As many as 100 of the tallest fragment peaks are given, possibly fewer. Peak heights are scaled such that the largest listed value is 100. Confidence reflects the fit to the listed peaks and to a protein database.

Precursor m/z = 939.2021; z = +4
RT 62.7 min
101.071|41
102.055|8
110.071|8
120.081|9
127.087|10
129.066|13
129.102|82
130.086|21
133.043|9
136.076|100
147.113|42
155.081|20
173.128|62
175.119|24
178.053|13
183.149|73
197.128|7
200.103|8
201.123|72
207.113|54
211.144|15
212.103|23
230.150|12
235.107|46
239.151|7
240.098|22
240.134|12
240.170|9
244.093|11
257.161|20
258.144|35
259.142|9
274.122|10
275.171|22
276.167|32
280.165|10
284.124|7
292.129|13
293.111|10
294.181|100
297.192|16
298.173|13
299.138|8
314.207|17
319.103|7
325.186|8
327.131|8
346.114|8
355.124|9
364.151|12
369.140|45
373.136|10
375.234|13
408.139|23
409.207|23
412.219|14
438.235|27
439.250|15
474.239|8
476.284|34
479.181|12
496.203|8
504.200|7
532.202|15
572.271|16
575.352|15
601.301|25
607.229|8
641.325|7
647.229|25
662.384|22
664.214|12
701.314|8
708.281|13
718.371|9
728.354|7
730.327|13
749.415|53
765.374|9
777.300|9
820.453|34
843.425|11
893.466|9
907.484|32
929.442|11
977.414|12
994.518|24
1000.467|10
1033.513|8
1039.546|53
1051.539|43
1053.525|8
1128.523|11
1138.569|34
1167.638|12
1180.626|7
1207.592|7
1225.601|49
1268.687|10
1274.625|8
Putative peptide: TVLC(+57.02)GTC(+57.02)GQPADKASASGSGAQVGGPISSGSSASSVTVTR selected as M+1 (prob. 90%)
Mods: carbamidomethylation on C4 and carbamidomethylation on C7
Formula: C150H254N48O60S2
Calculated mass: 3751.7741 Da
Bonds covered: 18 of 39
Protein match: Prelamin-A/C (LMNA, P02545)
Protein positions: 585-624
Protein's organism: Homo sapiens
Peak identities:
201.12,b2
173.13,a2
749.42,y7
1225.60,y13
1051.54,y11
101.07,imm. Q
820.45,y8
476.28,y4
1138.57,y12
276.17,y2
907.48,y9
175.12,y1
994.52,y10
212.10,GGP internal
662.38,y6
314.21,b3
575.35,y5
412.22,PADK internal
298.17,PIS internal
375.23,y3
977.41,b9
280.17,PIS-H2O internal
259.14,y2-NH3
718.37,y15^2+
133.04,imm. C(cam)
474.24,b4
325.19,GGPI internal
1207.59,y13-H2O
284.12,PAD internal

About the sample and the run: Derived from Homo sapiens. The digest was prepared with trypsin. Fragmentation was done with HCD.